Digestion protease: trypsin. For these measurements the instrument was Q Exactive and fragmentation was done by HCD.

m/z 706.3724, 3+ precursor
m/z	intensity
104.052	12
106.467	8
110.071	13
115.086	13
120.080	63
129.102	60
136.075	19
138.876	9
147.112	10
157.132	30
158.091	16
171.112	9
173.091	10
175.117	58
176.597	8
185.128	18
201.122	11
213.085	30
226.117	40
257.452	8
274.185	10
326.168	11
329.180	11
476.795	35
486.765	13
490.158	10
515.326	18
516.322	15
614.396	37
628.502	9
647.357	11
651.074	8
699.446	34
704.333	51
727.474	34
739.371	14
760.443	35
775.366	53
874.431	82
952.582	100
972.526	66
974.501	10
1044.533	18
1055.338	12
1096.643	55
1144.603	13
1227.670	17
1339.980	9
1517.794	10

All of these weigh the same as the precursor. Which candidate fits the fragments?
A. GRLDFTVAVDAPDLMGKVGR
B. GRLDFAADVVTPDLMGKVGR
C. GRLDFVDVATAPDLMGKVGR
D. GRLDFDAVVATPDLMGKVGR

Candidate D.

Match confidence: confident
Ions assigned:
104.052 → immonium M
120.080 → immonium F
158.091 → y1-NH3
171.112 → int AV
173.091 → int AT
175.117 → y1
213.085 → int PD
326.168 → int PDL
486.765 → y9 2+
516.322 → y5
647.357 → y6
704.333 → b6
760.443 → y7
775.366 → b7
874.431 → b8
972.526 → y9
1044.533 → b10
1144.603 → y11